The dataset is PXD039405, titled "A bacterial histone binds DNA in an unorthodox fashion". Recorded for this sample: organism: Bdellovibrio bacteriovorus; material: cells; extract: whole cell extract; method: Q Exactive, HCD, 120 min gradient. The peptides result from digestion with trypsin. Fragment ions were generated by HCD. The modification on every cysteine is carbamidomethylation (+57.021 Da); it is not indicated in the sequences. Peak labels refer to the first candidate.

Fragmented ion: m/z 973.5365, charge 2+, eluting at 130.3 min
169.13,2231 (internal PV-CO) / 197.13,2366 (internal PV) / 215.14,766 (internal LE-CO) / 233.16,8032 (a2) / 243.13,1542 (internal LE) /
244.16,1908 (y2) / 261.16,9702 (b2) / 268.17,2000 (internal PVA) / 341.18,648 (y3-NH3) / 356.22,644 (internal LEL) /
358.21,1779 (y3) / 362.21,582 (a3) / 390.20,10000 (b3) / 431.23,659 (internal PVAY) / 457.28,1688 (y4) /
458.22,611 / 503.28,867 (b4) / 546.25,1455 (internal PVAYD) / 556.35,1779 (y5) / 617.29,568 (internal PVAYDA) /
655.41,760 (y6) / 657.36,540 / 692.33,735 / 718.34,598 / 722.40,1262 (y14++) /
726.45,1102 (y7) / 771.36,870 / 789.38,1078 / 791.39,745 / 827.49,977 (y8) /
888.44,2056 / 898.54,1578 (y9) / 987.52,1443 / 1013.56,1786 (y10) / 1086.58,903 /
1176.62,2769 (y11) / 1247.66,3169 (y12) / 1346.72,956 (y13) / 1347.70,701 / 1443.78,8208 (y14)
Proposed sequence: FLELPVAYDATAVVVNPK
Assignment confidence: 99%
Chemical formula: C92H144N20O26
Precursor mass error: +1.2 ppm
Explained intensity: 87%
Bond coverage: 15 of 17
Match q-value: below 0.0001
From protein: Phosphate-binding protein (B9G79_10625, A0A1Z3N950)
Protein's organism: Bdellovibrio bacteriovorus